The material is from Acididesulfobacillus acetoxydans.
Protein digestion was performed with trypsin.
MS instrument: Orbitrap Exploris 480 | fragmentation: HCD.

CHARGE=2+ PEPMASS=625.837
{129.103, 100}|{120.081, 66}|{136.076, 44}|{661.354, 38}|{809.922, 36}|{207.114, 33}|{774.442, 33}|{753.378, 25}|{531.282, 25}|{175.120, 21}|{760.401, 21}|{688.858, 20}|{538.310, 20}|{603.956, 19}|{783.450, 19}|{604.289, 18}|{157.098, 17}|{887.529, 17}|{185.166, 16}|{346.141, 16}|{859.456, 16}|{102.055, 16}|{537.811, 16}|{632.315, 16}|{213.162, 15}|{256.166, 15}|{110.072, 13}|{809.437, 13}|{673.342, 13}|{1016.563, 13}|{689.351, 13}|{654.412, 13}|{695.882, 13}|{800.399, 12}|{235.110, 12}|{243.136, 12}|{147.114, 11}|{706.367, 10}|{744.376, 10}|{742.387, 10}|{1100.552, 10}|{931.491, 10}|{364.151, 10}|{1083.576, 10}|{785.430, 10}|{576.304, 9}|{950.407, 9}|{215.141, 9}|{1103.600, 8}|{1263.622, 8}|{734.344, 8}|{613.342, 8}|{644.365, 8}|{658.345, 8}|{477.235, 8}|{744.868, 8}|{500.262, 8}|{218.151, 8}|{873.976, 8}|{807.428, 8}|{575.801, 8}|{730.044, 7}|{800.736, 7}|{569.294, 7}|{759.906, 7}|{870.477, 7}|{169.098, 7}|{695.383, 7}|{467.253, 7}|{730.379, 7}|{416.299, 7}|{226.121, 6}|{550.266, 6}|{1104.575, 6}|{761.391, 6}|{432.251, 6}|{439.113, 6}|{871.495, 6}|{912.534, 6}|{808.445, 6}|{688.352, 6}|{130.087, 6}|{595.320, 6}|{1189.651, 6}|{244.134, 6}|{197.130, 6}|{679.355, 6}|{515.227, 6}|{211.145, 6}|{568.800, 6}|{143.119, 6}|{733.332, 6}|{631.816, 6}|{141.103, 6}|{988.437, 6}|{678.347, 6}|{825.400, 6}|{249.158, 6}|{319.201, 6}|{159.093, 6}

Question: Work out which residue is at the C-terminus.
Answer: K (lysine).

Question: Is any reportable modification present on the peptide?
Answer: None to report.

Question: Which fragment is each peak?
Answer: 129.103 = y1-H2O, 120.081 = imm F, 661.354 = y6, 207.114 = a2, 774.442 = y7, 887.529 = y8, 346.141 = b3-H2O, 102.055 = imm E, 1016.563 = y9, 235.110 = b2, 147.114 = y1, 364.151 = b3, 1103.600 = y10, 477.235 = b4, 218.151 = y2, 1104.575 = b10, 432.251 = y4, 130.087 = y1-NH3

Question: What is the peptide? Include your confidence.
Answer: FSELITQVDAK (firm, 99%)
Further peaks fit a co-eluting peptide: GVVLELYNDKELSHTR/3 at m/z 625.00, with 157.098 = b2, 175.120 = y1, 256.166 = b3, 500.262 = y4, 613.342 = y5, 742.387 = y6